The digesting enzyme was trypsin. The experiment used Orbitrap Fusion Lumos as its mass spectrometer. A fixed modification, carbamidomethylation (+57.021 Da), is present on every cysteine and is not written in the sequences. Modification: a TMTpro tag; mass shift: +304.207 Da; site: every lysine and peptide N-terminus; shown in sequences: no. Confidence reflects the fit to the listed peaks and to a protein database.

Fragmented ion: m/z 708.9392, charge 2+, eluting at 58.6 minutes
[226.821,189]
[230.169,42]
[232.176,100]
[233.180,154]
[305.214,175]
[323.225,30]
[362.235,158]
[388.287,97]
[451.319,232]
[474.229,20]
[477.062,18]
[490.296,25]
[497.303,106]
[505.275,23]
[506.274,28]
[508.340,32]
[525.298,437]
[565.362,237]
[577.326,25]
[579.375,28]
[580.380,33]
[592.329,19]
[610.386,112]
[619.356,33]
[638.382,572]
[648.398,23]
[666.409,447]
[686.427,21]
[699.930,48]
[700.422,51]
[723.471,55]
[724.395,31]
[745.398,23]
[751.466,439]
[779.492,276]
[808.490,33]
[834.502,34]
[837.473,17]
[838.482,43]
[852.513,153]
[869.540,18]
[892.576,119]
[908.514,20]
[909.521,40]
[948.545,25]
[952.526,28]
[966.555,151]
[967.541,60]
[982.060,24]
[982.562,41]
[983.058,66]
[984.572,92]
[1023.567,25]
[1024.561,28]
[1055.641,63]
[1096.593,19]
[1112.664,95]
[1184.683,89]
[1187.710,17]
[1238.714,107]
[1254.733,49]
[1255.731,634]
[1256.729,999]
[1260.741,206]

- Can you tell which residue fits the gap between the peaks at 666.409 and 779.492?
  Delta = 113.083; match: leucine or isoleucine (L/I) (residue mass 113.084).

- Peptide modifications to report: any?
  No reportable modification.

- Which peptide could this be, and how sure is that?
  GYIITNK, confident, 99%

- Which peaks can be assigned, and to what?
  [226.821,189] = unknown
[230.169,42] = unknown
[232.176,100] = unknown
[233.180,154] = unknown
[305.214,175] = tag ion
[323.225,30] = unknown
[362.235,158] = b1
[388.287,97] = unknown
[451.319,232] = y1
[474.229,20] = unknown
[477.062,18] = unknown
[490.296,25] = unknown
[497.303,106] = a2
[505.275,23] = unknown
[506.274,28] = unknown
[508.340,32] = unknown
[525.298,437] = b2
[565.362,237] = y2
[577.326,25] = unknown
[579.375,28] = unknown
[580.380,33] = unknown
[592.329,19] = unknown
[610.386,112] = a3
[619.356,33] = unknown
[638.382,572] = b3
[648.398,23] = y3-H2O
[666.409,447] = y3
[686.427,21] = unknown
[699.930,48] = p-H2O^2
[700.422,51] = p-NH3^2
[723.471,55] = a4
[724.395,31] = unknown
[745.398,23] = unknown
[751.466,439] = b4
[779.492,276] = y4
[808.490,33] = unknown
[834.502,34] = b5-H2O
[837.473,17] = unknown
[838.482,43] = unknown
[852.513,153] = b5
[869.540,18] = unknown
[892.576,119] = y5
[908.514,20] = unknown
[909.521,40] = unknown
[948.545,25] = b6-H2O
[952.526,28] = unknown
[966.555,151] = b6
[967.541,60] = unknown
[982.060,24] = unknown
[982.562,41] = unknown
[983.058,66] = unknown
[984.572,92] = unknown
[1023.567,25] = unknown
[1024.561,28] = unknown
[1055.641,63] = y6
[1096.593,19] = unknown
[1112.664,95] = unknown
[1184.683,89] = unknown
[1187.710,17] = unknown
[1238.714,107] = unknown
[1254.733,49] = unknown
[1255.731,634] = unknown
[1256.729,999] = unknown
[1260.741,206] = unknown

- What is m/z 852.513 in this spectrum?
  The peak at m/z 852.513 belongs to b5, i.e. the first 5 residues (GYIIT), charge 1+.

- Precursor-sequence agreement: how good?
  That is an error of +0.4 ppm, since the calculated m/z is 708.9389.

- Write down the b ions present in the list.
  b1, b2, b3, b4, b5 and b6.

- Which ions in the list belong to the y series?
  y1, y2, y3, y4, y5 and y6.